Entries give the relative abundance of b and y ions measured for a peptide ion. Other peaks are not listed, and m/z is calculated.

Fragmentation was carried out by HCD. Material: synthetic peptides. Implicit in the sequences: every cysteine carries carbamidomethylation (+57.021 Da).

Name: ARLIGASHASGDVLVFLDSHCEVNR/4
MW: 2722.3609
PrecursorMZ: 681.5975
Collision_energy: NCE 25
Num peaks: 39
175.119 97 y1+
289.162 69 y2+
388.230 69 y3+
403.735 869 b8++
407.685 138 y6++
439.254 999 b9++
451.201 487 y7++
482.770 274 b10++
483.272 306 b15+++
508.714 115 y8++
511.281 83 b11++
517.273 167 y4+
532.295 85 b16+++
565.256 132 y9++
568.794 339 b12++
582.372 101 b6+
618.328 509 b13++
638.791 169 y10++
669.404 379 b7+
674.870 869 b14++
683.029 118 b20+++
685.662 191 y18+++
688.325 195 y11++
724.404 597 b15++
736.372 81 b21+++
744.867 270 y12++
779.387 124 b22+++
794.401 92 y13++
797.939 238 b16++
814.362 212 y6+
851.914 104 y14++
854.481 107 b17++
880.425 482 y15++
901.394 103 y7+
911.994 182 b18++
923.941 842 y16++
959.460 592 y17++
1016.421 200 y8+
1276.574 156 y10+

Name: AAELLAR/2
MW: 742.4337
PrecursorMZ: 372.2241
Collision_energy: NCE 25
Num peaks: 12
143.081 522 b2+
175.119 122 y1+
236.666 14 y4++
246.156 256 y2+
272.124 183 b3+
301.187 8 y5++
336.706 25 y6++
359.240 429 y3+
385.208 30 b4+
472.324 631 y4+
601.367 999 y5+
672.404 198 y6+

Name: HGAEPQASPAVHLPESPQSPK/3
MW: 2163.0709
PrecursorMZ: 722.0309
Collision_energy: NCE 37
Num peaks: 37
147.113 113 y1+
195.088 301 b2+
198.087 16 b4++
244.166 320 y2+
266.125 137 b3+
310.643 77 b6++
331.198 163 y3+
346.162 54 b7++
386.695 13 y7++
389.678 55 b8++
395.167 410 b4+
435.222 27 y8++
438.204 38 b9++
459.256 19 y4+
473.723 90 b10++
523.257 21 b11++
556.309 298 y5+
560.293 27 y10++
591.786 224 b12++
620.279 90 b6+
643.341 231 y6+
645.346 27 y12++
648.328 58 b13++
691.316 145 b7+
772.384 45 y7+
778.348 268 b8+
869.436 999 y8+
885.463 57 y17++
917.448 23 b18++
946.438 284 b10+
982.520 217 y9+
1045.506 563 b11+
1119.579 94 y10+
1182.565 42 b12+
1295.649 27 b13+
1386.738 34 y13+
1473.770 18 y14+

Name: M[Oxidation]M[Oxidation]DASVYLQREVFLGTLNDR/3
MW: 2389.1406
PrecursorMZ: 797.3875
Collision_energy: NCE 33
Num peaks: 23
175.119 445 y1+
295.078 260 b2+
404.189 20 y3+
410.105 176 b3+
481.142 110 b4+
517.273 63 y4+
568.174 23 b5+
618.321 69 y5+
660.357 127 y11++
675.342 420 y6+
678.800 69 b11++
724.386 155 y12++
780.928 253 y13++
788.426 207 y7+
862.460 801 y14++
911.994 450 y15++
935.495 278 y8+
955.510 895 y16++
991.029 757 y17++
1034.563 62 y9+
1048.542 999 y18++
1122.060 98 y19++
1163.605 76 y10+

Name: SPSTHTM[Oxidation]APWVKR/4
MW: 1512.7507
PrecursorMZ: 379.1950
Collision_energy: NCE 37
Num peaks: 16
175.119 823 y1+
185.092 279 b2+
201.645 34 y3++
255.619 25 b5++
294.684 29 y4++
303.214 588 y2+
343.211 539 y5++
378.729 55 y6++
402.282 999 y3+
502.771 31 y8++
510.231 25 b5+
588.362 807 y4+
685.414 863 y5+
756.452 257 y6+
903.487 23 y7+
1004.535 26 y8+

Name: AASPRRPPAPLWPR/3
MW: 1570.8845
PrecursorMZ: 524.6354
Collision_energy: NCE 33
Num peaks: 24
143.081 503 b2+
175.119 650 y1+
230.114 134 b3+
272.172 153 y2+
320.188 297 b6++
327.166 74 b4+
334.698 284 y5++
418.742 41 y7++
452.759 193 b9++
458.251 208 y3+
467.269 337 y8++
501.286 132 b10++
545.319 97 y9++
557.828 439 b11++
571.335 148 y4+
639.369 94 b6+
650.867 917 b12++
668.388 999 y5+
671.896 33 y11++
699.394 165 b13++
715.412 58 y12++
739.425 71 y6+
836.478 72 y7+
933.531 196 y8+